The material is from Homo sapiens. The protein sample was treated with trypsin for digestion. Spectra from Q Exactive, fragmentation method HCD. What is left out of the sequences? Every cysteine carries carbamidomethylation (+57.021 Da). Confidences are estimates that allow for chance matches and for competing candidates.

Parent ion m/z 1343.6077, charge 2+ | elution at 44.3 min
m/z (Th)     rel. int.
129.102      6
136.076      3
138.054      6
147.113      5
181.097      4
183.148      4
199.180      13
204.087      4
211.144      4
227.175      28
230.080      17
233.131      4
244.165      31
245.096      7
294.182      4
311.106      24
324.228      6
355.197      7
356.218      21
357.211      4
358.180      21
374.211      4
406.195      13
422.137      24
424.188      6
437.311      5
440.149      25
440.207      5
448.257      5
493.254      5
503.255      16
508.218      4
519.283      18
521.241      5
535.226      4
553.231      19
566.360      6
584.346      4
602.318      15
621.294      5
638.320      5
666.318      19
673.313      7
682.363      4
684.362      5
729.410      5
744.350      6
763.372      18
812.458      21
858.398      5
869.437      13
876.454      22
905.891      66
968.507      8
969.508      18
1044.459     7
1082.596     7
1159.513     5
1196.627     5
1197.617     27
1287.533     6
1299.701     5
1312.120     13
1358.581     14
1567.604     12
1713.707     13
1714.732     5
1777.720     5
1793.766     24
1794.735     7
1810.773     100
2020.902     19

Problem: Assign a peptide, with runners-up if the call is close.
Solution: LLEYM[Oxidation]PLPPEEAENGENAGNEEPK
Estimated probability: 0.99
Other candidates: -

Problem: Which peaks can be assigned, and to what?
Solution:
y1 147.113
y2 244.165
y6 673.313
y7 744.350
y8 858.398
y10 1044.459
y12 1287.533
y13 1358.581
y16 1713.707
y17 1810.773
y17^2+ 905.891
y19 2020.902
b2 227.175
b3 356.218
b4 519.283
b5 666.318
b6 763.372
b7 876.454
y1-H2O 129.102
y3-H2O 355.197
y17-NH3 1793.766
b5-CH4SO 602.318
b7-CH4SO 812.458
a2 199.180
a5 638.320
int. PL-CO 183.148
int. PL 211.144
int. M[Oxidation]P 245.096
int. YM[Oxidation] 311.106
int. M[Oxidation]PL 358.180
int. LEY 406.195
int. EYM[Oxidation]-H2O 422.137
int. EYM[Oxidation] 440.149
int. YM[Oxidation]PL 521.241
int. LEYM[Oxidation] 553.231
immonium Y 136.076

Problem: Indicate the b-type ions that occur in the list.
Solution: b2, b3, b4, b5, b6 and b7.